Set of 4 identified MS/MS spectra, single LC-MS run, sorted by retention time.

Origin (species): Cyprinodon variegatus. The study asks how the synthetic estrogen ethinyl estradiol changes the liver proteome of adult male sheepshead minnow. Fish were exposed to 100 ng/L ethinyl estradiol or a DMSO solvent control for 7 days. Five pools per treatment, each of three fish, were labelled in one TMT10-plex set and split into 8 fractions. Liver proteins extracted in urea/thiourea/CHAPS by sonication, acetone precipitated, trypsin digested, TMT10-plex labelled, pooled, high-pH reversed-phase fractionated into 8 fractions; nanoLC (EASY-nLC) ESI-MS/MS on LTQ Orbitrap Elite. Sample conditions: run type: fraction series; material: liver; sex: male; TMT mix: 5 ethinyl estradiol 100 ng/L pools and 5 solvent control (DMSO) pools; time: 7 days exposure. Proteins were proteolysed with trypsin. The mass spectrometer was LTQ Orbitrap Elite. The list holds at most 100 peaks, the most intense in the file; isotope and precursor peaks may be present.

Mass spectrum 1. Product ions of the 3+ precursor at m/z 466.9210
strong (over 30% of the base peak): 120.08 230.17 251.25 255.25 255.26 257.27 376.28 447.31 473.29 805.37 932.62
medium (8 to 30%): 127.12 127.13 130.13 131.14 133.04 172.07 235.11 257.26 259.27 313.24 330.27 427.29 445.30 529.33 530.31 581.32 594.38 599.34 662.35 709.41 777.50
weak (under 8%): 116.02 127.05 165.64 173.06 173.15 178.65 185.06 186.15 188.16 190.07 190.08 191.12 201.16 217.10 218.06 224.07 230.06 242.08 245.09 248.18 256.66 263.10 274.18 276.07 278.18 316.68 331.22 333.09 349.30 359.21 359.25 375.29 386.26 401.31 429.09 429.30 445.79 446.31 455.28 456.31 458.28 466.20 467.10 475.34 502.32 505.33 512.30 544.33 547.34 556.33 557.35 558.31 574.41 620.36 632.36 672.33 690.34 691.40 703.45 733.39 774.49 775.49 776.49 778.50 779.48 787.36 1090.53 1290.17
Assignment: K[TMT6plex]DGC[Carbamidomethyl]DFAK[TMT6plex]
Estimated probability: 90%
Not ruled out: [TMT6plex]-KDGC[Carbamidomethyl]DFAK[TMT6plex] (prob. 5%)
These differ only in where the modification sits.
PTMs: a TMT 6/10/11-plex tag on K1, carbamidomethylation on C4 and a TMT 6/10/11-plex tag on K8
Error: +2.3 ppm
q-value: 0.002
Peak annotations, taking the likeliest candidate:
230.17 → whole tag
447.31 → y2+
120.08 → immonium F
376.28 → y1+
473.29 → b2+
805.37 → b5+
530.31 → b3+
594.38 → y3+
133.04 → immonium C(cam)
127.12 → reporter
330.27 → a1+
445.30 → a2+
127.13 → reporter
131.14 → reporter
709.41 → y4+
662.35 → a4+
130.13 → reporter
690.34 → b4+
787.36 → b5-H2O+
333.09 → internal DGC[Carbamidomethyl]
691.40 → y4-H2O+
502.32 → a3+
256.66 → b3-H2O++
455.28 → b2-H2O+
672.33 → b4-H2O+
429.30 → y2-H2O+
512.30 → b3-H2O+
359.25 → y1-NH3+

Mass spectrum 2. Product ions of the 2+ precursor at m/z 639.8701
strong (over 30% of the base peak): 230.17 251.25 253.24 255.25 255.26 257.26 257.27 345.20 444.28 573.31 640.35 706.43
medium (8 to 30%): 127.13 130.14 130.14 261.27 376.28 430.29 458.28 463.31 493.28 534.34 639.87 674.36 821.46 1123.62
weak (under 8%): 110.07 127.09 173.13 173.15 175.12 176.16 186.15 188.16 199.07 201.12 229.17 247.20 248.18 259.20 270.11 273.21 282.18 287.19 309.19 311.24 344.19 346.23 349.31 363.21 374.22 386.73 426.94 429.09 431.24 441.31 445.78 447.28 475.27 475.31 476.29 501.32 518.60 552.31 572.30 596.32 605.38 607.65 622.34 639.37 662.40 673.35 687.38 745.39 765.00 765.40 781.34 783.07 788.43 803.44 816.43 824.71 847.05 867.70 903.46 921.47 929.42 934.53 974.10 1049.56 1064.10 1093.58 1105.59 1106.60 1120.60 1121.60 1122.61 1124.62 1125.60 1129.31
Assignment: [TMT6plex]-DLN[Deamidated]TAASK[TMT6plex]
Estimated probability: 99%
PTMs: a TMT 6/10/11-plex tag on the N-terminus, deamidation on N3 and a TMT 6/10/11-plex tag on K8
Error: +1.9 ppm
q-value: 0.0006
Peak annotations:
230.17 → whole tag
573.31 → b3+
345.20 → b1+
706.43 → y5+
127.13 → reporter
130.14 → reporter
130.14 → reporter
639.87 → precursor++
821.46 → y6+
430.29 → a2+
376.28 → y1+
674.36 → b4+
463.31 → y2+
458.28 → b2+
534.34 → y3+
605.38 → y4+
816.43 → b6+
745.39 → b5+
934.53 → y7+
903.46 → b7+
788.43 → a6+

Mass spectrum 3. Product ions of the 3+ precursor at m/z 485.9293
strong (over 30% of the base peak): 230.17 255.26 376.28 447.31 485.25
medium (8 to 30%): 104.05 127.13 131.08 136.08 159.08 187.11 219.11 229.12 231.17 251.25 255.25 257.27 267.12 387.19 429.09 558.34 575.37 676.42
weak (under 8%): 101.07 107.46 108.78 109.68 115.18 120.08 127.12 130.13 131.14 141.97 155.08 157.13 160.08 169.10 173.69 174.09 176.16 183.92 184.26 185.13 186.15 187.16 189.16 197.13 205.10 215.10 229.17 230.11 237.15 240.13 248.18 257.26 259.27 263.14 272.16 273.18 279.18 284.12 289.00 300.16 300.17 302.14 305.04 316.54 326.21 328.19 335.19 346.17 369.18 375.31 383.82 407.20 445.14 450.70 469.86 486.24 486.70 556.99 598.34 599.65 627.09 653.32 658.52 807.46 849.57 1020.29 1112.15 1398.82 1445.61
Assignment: SAIDVYMTQAK[TMT6plex]
Estimated probability: 99%
PTMs: a TMT 6/10/11-plex tag on K11
Error: +1.3 ppm
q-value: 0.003
Protein match: Apolipoprotein A-Ib (A0A3Q2D4Y7)
Taxon: Cyprinodon variegatus
Peak annotations:
230.17 → whole tag
447.31 → y2+
376.28 → y1+
136.08 → immonium Y
231.17 → whole tag 13C
575.37 → y3+
676.42 → y4+
558.34 → y3-NH3+
127.13 → reporter
387.19 → b4+
159.08 → b2+
104.05 → immonium M
127.12 → reporter
300.16 → internal AID
131.14 → reporter
130.13 → reporter
807.46 → y5+
272.16 → b3+
369.18 → b4-H2O+
101.07 → immonium Q
328.19 → internal IDV
160.08 → b2+ 13C

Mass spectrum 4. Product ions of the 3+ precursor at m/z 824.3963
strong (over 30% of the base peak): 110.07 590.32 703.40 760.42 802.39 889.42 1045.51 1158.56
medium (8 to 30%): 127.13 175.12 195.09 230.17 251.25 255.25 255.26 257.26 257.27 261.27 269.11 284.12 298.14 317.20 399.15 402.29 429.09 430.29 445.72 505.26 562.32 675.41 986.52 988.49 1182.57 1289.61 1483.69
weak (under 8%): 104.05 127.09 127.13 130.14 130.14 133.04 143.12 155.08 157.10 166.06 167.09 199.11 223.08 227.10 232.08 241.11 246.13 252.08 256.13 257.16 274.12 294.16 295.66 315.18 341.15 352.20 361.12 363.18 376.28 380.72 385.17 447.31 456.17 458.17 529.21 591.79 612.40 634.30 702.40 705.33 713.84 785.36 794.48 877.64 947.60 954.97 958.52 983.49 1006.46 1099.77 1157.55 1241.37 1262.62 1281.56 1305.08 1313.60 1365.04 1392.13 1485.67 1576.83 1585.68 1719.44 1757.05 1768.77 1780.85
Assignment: [TMT6plex]-SLC[Carbamidomethyl]IGPEGDMHGVSPAEC[Carbamidomethyl]AVR
Estimated probability: 99%
PTMs: a TMT 6/10/11-plex tag on the N-terminus, carbamidomethylation on C3 and carbamidomethylation on C18
Error: +2.6 ppm
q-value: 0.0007
Peak annotations:
1045.51 → y10+
110.07 → immonium H
590.32 → b3+
760.42 → b5+
1158.56 → b9+
889.42 → y8+
703.40 → b4+
802.39 → y7+
988.49 → y9+
230.17 → whole tag
175.12 → y1+
1182.57 → y11+
430.29 → b2+
562.32 → a3+
127.13 → reporter
675.41 → a4+
317.20 → b1+
1483.69 → b12+
195.09 → internal HG
1289.61 → b10+
399.15 → internal PEGD
402.29 → a2+
505.26 → y4+
986.52 → b7+
269.11 → internal MH
284.12 → internal GPE
298.14 → internal PAE
1313.60 → y12+
127.13 → reporter
104.05 → immonium M
256.13 → internal SPA
257.16 → y2-NH3+
127.09 → internal GP-CO
958.52 → a7+
241.11 → internal MH-CO
1768.77 → y17+
705.33 → y6+
157.10 → internal GV
155.08 → internal GP
227.10 → internal PE
713.84 → b11++
294.16 → internal HGV
246.13 → internal LC[Carbamidomethyl]-CO
133.04 → immonium C(cam)
785.36 → y7-NH3+
232.08 → internal C[Carbamidomethyl]A
167.09 → internal HG-CO
361.12 → internal AEC[Carbamidomethyl]
130.14 → reporter
274.12 → internal LC[Carbamidomethyl]
591.79 → y11++
634.30 → y5+
385.17 → internal SPAE
1485.67 → y14+
458.17 → internal PAEC[Carbamidomethyl]
130.14 → reporter
341.15 → internal GPEG
529.21 → internal PAEC[Carbamidomethyl]A
199.11 → internal PE-CO